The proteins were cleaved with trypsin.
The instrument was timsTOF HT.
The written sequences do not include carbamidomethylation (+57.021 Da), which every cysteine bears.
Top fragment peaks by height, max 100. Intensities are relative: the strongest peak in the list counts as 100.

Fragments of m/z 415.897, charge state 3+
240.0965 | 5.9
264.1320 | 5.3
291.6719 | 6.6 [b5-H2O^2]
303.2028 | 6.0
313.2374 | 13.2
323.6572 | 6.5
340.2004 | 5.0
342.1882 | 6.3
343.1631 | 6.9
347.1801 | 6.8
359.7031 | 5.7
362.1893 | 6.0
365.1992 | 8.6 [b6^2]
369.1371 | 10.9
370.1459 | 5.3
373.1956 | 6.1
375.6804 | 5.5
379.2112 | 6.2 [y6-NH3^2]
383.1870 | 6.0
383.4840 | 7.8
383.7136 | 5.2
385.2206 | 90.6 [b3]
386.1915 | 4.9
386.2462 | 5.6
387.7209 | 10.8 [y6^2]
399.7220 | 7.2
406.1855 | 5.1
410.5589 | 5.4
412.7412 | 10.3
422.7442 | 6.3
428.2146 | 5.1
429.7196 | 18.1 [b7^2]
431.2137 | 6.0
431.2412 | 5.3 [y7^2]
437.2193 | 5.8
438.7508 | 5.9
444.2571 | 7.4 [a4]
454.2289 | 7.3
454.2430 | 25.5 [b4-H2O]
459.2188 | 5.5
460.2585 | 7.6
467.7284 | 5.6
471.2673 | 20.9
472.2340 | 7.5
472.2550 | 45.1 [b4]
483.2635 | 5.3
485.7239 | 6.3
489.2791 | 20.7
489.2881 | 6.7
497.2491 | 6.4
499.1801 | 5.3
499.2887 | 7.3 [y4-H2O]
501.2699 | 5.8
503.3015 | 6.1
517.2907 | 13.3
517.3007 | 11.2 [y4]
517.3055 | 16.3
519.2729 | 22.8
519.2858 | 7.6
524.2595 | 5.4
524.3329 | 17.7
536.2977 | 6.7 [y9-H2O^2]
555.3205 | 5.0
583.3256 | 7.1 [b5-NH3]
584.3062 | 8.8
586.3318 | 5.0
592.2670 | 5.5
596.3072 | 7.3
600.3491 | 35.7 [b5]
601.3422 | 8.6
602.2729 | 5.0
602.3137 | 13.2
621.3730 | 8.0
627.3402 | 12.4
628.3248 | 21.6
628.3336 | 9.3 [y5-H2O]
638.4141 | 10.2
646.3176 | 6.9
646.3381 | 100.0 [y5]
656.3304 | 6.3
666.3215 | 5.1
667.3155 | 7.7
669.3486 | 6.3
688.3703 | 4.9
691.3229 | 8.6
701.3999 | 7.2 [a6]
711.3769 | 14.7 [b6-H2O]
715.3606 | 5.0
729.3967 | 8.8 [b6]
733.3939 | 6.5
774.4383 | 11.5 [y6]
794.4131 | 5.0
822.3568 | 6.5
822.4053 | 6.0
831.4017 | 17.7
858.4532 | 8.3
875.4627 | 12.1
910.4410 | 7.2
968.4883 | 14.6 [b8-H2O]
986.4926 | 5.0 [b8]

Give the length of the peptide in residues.
Residues: 10.

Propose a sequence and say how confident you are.
RLDSKEEQLK
Conf.: almost certain
Could also be: none in contention